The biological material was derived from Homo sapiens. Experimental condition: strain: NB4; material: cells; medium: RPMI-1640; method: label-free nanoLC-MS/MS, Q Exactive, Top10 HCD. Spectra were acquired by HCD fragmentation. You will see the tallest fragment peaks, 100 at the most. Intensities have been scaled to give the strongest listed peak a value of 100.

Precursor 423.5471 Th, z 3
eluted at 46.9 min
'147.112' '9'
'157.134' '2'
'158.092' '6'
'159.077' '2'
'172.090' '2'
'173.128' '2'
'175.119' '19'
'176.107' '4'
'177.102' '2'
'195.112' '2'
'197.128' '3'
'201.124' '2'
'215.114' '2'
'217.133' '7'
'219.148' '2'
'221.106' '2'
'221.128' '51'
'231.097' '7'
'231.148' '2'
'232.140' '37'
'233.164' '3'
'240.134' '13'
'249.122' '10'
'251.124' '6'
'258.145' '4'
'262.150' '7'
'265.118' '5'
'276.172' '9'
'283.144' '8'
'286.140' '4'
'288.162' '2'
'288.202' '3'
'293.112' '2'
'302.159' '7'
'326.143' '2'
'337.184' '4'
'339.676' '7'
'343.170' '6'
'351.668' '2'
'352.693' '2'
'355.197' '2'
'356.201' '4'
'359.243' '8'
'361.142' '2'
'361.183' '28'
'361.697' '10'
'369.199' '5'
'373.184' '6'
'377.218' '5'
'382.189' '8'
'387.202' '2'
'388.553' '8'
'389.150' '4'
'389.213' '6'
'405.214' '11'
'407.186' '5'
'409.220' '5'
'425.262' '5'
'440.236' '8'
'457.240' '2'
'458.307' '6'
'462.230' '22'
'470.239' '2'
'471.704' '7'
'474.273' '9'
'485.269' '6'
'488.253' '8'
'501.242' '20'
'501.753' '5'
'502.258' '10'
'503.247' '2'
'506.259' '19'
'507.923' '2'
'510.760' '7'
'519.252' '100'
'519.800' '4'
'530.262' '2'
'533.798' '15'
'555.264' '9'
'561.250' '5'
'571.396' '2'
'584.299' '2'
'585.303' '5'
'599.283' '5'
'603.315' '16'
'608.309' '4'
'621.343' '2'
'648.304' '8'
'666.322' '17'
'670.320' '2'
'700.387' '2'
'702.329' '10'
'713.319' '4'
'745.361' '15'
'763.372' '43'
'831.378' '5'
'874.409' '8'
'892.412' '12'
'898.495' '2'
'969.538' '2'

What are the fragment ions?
{"y1 +R": 175.119, "y2 +G": 232.140, "y3 +E": 361.183, "y4 +T": 462.230, "y5 +G": 519.252, "y6 +F": 666.322, "y7 +P": 763.372, "y7^2+": 382.189, "y8 +E": 892.412, "y9^2+ +K": 510.760, "y10^2+ +F": 584.299, "b2 +TF": 249.122, "b3 +K": 377.218, "b4 +E": 506.259, "b5 +P": 603.315, "b5^2+": 302.159, "y1-NH3": 158.092, "y2-NH3": 215.114, "y3-H2O": 343.170, "y3-H2O^2+": 172.090, "y5-H2O": 501.242, "y5-H2O^2+": 251.124, "y6-H2O": 648.304, "y7-H2O": 745.361, "y7-H2O^2+": 373.184, "y8-H2O": 874.409, "y9-H2O^2+": 501.753, "b4-H2O": 488.253, "b5-H2O": 585.303, "a2": 221.128, "int(GT)": 159.077, "int(TE)": 231.097, "int(KE-H2O)": 240.134, "int(KE)": 258.145, "int(FK)": 276.172, "int(KEP-H2O)": 337.184, "int(KEP)": 355.197, "int(FKE-H2O)": 387.202, "int(FKE)": 405.214}

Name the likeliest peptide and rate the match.
TFKEPFGTEGR - very high
Likely interfering peptide: FYEEFDAHGR, 3+, precursor 424.19. Ions: y3 369.199, y4 440.236, y5 555.264, y6 702.329, y7 831.378